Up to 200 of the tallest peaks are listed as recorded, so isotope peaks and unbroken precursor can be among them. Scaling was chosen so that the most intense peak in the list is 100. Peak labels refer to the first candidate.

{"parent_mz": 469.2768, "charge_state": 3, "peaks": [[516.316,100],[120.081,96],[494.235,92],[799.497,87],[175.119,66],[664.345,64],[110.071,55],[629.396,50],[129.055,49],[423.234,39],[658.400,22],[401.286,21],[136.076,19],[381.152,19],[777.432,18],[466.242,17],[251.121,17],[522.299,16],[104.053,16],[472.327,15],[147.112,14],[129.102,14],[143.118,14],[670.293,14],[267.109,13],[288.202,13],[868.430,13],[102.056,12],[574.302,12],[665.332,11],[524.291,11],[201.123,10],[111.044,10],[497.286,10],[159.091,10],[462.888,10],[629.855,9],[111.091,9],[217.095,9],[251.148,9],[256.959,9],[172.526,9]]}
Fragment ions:
* 102.056 = Imm-E
* 110.071 = Imm-H
* 175.119 = y1
* 267.109 = b2
* 288.202 = y2
* 381.152 = b3
* 401.286 = y3
* 466.242 = a4
* 494.235 = b4
* 516.316 = y4
* 629.396 = y5
* 664.345 = b6
* 777.432 = b7
* 799.497 = y7
Match: HENIIGILDIIR (99%)
PTMs: none
Chemical formula: C63H108N18O18
Calculated monoisotopic mass: 1404.8089 Da
Error: -0.2 ppm
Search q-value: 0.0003
Species: Nematostella vectensis
Observed mass: 1404.809 Da
Residues whose order the peaks leave open: H1-E2

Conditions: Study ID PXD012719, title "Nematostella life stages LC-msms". Sample source (organism): Nematostella vectensis. The peptides result from digestion with trypsin. The mass spectrometer used for acquisition was Q Exactive. Note that fragments of known charge are reported as if singly charged.